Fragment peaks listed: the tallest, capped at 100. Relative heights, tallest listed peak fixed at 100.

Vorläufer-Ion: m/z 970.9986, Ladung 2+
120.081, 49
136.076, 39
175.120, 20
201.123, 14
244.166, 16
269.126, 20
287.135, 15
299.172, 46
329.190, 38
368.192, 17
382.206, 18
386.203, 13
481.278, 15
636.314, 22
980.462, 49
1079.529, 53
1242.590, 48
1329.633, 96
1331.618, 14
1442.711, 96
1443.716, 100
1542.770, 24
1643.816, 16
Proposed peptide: IGQTVLSYVNMVC[Carbamidomethyl]STLR [high, 99%]
Molecular formula: C83H141N23O26S2; Matched intensity: 79%; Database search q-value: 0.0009; Protein match: Dynamin-related protein (SHCRBa_165_I15_R_180, A0A059Q333); Protein positions: 520-536; Neutral mass: 1939.983 Da
Fragment assignments: 136.076 = imm. Y | 175.120 = y_1 | 201.123 = int TV | 269.126 = int GQT-H2O | 287.135 = int GQT | 299.172 = b_3 | 382.206 = b_4-H2O | 386.203 = int GQTV | 481.278 = b_5-H2O | 636.314 = y_5 | 980.462 = y_8 | 1079.529 = y_9 | 1242.590 = y_10 | 1329.633 = y_11 | 1442.711 = y_12 | 1443.716 = y_12 isotope

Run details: Enzyme used for proteolysis: trypsin. MS instrument: Q Exactive.